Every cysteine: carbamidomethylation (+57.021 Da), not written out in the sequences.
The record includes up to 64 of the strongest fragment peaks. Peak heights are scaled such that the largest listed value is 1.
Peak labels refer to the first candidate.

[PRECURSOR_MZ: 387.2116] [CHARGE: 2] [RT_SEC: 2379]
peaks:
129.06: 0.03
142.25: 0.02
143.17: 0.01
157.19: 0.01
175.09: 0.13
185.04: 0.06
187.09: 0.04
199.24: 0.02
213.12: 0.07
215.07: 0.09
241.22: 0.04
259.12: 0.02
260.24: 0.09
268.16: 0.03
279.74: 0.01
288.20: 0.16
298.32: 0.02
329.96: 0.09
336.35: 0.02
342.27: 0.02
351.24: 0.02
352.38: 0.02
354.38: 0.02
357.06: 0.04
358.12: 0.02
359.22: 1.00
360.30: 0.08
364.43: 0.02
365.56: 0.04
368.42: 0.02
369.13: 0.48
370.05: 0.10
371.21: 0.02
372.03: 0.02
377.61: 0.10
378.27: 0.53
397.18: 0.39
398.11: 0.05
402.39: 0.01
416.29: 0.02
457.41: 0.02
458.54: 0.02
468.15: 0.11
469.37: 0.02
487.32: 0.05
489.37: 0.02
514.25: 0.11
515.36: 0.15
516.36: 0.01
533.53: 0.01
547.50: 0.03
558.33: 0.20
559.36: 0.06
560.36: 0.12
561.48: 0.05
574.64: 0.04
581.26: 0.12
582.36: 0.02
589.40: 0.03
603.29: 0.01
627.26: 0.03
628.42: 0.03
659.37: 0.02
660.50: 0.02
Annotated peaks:
y1+: 175.09
y3+: 359.22
y5+: 515.36
y3-NH3+: 342.27
y6-NH3+: 627.26
b2-H2O+: 241.22
b4-H2O+: 397.18
b5-H2O+: 468.15
b6-H2O+: 581.26
y2+ or a3+: 288.20
precursor-H2O++: 378.27
y3+ isotope: 360.30
b4-H2O+ isotope: 398.11
y5+ isotope: 516.36
b6-H2O+ isotope: 582.36
Putative peptide: EEGVALR (near certain, 98%)
Precursor mass error: +0.9 ppm
Explained intensity: 54%
Bond coverage: 3 of 6
Residues the ladder does not order: G3-V4, A5-L6

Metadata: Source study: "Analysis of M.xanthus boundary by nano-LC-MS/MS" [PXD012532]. The biological source of the sample is Myxococcus xanthus DK 1622. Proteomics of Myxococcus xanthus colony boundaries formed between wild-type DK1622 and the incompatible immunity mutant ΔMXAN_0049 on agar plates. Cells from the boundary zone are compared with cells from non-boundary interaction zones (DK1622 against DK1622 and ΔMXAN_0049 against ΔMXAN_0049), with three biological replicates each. enzyme=trypsin. Precursors were fragmented using CID; instrument: LTQ Orbitrap Velos. Fragment tolerance: 0.5 m/z.